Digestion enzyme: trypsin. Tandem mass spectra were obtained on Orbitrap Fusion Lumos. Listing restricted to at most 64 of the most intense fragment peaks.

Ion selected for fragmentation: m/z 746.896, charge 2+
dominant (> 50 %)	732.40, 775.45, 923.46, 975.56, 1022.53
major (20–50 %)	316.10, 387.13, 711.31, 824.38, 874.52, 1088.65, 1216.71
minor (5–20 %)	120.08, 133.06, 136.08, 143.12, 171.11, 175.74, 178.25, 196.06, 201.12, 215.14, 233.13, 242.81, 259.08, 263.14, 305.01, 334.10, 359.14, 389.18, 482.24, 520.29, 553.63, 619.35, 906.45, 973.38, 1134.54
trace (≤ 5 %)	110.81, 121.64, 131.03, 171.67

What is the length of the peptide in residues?
Peptide length = 14 residues.

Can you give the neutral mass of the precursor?
Multiplying (m/z − 1.00728) by 2 gives a neutral mass of 1491.777 Da.

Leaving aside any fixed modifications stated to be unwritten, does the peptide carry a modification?
Yes - oxidation on M2.

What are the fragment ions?
  263.14 y_2 +PF
  520.29 y_4 +TR
  619.35 y_5 +V
  775.45 y_7 +GV
  874.52 y_8 +V
  975.56 y_9 +T
  1088.65 y_10 +L
  1216.71 y_12 +GA
  334.10 b_3 +EM[Oxidation]G
  259.08 b_2-H2O
  316.10 b_3-H2O
  387.13 b_4-H2O
  201.12 int(TV)
  215.14 int(LT)
  120.08 immonium F

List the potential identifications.
EM[Oxidation]GALTVGVVTRPF 0.99

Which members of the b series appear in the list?
b3.

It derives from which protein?
Cell division protein FtsZ (ftsZ, P0A031), residues 123 to 136 (not unique: other genes encoding it, 2).

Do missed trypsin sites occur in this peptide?
Count: 0.